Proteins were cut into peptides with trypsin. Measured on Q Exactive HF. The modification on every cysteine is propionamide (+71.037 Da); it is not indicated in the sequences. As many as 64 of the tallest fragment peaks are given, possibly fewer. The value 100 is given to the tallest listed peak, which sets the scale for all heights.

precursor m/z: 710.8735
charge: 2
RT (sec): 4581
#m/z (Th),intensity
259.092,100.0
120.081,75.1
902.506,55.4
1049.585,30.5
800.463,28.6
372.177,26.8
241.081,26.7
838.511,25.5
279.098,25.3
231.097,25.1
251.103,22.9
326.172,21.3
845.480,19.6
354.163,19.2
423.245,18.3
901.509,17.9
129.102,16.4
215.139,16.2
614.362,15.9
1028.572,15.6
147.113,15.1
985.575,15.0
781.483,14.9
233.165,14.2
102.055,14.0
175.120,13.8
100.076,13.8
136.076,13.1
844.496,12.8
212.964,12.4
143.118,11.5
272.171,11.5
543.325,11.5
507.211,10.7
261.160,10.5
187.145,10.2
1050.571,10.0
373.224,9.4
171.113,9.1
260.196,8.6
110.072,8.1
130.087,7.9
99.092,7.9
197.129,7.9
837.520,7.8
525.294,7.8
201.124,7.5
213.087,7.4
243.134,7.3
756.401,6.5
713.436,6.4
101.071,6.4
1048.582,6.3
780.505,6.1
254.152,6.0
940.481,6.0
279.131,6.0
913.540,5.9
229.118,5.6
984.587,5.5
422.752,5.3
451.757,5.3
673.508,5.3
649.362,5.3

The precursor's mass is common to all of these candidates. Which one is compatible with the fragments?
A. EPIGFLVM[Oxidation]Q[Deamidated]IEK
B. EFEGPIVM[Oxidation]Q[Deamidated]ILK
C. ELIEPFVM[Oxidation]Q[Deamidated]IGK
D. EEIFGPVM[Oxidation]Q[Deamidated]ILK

Pick D, EEIFGPVM[Oxidation]Q[Deamidated]ILK. The number of matched b and y ions is 1 for A, 3 for B, 2 for C and 11 for D.

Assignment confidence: very likely
Ion assignments: 102.055 -> a1, 120.081 -> imm. F, 129.102 -> y1-18, 130.087 -> y1-17, 147.113 -> y1, 197.129 -> int. PV, 215.139 -> int. EI-28, 231.097 -> a2, 233.165 -> int. IF-28, 241.081 -> b2-18, 243.134 -> int. EI, 254.152 -> int. GPV, 259.092 -> b2, 260.196 -> y2, 261.160 -> int. IF, 354.163 -> b3-18, 372.177 -> b3, 423.245 -> y7^2+, 451.757 -> y8^2+, 525.294 -> y9^2+, 649.362 -> y5, 781.483 -> y7-64, 838.511 -> y8-64, 845.480 -> y7, 902.506 -> y8, 985.575 -> y9-64, 1049.585 -> y9